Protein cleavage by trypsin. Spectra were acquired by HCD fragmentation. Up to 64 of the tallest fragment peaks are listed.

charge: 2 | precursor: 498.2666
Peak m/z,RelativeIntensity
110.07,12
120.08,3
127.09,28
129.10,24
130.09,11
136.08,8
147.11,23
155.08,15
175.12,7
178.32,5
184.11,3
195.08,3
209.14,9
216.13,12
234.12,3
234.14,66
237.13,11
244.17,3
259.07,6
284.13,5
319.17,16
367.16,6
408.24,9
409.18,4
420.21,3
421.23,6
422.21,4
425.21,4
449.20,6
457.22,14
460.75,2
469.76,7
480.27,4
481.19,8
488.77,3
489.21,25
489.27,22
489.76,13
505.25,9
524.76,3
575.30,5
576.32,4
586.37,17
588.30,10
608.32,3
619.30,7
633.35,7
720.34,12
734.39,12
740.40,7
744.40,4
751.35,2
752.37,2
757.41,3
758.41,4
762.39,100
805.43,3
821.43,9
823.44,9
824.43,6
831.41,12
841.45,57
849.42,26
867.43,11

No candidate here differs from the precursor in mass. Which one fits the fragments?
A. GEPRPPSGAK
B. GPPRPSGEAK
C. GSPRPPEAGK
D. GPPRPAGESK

GPPRPAGESK, option D. Matched b and y ions by option: 5 for A, 10 for B, 4 for C and 15 for D.

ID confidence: 0.99
Assignments:
y1	147.11
y2	234.14
y4	420.21
y6	588.30
y7	744.40
y8	841.45
y8^2	421.23
y9^2	469.76
b2	155.08
b4	408.24
b6	576.32
b7	633.35
b8	762.39
b9	849.42
b9^2	425.21
y1-18	129.10
y1-17	130.09
y2-18	216.13
y8-18	823.44
y8-17	824.43
y9-18^2	460.75
b9-18	831.41
a2	127.09
a8	734.39
a9	821.43
precursor-18^2	489.27
precursor-17^2	489.76
PRPAGE internal	608.32